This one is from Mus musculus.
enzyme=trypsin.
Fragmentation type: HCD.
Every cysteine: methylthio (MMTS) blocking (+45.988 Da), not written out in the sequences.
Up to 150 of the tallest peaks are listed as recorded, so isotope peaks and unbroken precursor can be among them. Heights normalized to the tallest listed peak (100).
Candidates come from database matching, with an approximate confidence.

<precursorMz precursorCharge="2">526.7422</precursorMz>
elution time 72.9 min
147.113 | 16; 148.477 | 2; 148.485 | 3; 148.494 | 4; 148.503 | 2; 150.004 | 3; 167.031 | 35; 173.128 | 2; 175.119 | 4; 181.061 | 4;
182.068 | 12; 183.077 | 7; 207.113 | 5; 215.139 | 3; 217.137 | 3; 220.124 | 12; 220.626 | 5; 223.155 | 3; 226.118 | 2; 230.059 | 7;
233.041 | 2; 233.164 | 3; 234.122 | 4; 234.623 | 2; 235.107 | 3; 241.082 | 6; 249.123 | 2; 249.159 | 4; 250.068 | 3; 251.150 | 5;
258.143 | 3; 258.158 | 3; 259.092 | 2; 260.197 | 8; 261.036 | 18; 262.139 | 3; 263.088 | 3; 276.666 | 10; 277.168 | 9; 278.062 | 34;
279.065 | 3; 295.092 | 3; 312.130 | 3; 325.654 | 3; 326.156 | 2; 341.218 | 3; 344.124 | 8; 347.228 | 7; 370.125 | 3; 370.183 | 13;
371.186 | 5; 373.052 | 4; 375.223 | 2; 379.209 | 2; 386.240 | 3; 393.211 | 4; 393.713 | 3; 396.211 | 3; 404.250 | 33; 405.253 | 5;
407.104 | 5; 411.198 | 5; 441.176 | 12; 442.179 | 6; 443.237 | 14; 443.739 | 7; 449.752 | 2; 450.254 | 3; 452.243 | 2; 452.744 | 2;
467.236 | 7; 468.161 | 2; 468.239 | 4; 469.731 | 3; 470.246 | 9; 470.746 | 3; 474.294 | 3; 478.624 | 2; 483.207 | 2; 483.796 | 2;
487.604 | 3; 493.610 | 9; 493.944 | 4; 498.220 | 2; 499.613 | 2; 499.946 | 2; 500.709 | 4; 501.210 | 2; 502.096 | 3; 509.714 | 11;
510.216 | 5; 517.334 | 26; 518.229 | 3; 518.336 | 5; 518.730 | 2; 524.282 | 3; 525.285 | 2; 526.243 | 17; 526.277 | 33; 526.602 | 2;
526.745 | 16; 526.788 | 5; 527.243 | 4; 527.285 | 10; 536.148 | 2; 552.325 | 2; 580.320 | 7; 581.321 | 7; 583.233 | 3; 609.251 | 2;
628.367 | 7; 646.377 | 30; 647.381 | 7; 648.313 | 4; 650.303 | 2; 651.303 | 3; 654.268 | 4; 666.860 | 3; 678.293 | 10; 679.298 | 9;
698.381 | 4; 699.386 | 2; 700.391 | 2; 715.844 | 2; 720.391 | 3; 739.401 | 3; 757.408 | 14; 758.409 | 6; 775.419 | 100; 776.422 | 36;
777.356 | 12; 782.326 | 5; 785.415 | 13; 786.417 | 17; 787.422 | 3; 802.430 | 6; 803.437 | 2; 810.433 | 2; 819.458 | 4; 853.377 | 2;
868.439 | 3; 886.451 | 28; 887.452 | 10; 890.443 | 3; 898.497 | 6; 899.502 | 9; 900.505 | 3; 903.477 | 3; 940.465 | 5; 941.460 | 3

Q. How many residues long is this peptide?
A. Residue count: 9.

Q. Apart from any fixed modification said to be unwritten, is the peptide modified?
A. Modifications to report: none.

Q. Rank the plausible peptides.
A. CQEELGSLK (0.99)

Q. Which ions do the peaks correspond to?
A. y(1) = 147.113, int. EE-H2O = 241.082, a(2) = 250.068, int. LGS = 258.143, int. EE = 259.092, y(2) = 260.197, b(2)-NH3 = 261.036, b(2) = 278.062, b(2)+i = 279.065, y(3) = 347.228, y(7)-H2O(2+) = 379.209, y(4)-H2O = 386.240, y(4) = 404.250, y(4)+i = 405.253, b(3) = 407.104, y(8)-H2O(2+) = 443.237, y(8)-H2O(2+)+i = 443.739, y(8)(2+) = 452.243, y(8)(2+)+i = 452.744, y(5) = 517.334, precursor-NH3(2+) = 518.229, y(5)+i = 518.336, precursor-NH3(2+)+i = 518.730, precursor(2+) = 526.745, precursor(2+)+i = 527.243, b(4) = 536.148, y(6)-H2O = 628.367, y(6) = 646.377, y(6)+i = 647.381, y(7)-H2O = 757.408, y(7)-H2O+i = 758.409, y(7) = 775.419, y(7)+i = 776.422, y(8)-NH3 = 886.451, y(8)-NH3+i = 887.452, y(8) = 903.477

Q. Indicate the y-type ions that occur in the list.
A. y1, y2, y3, y4, y5, y6, y7 and y8.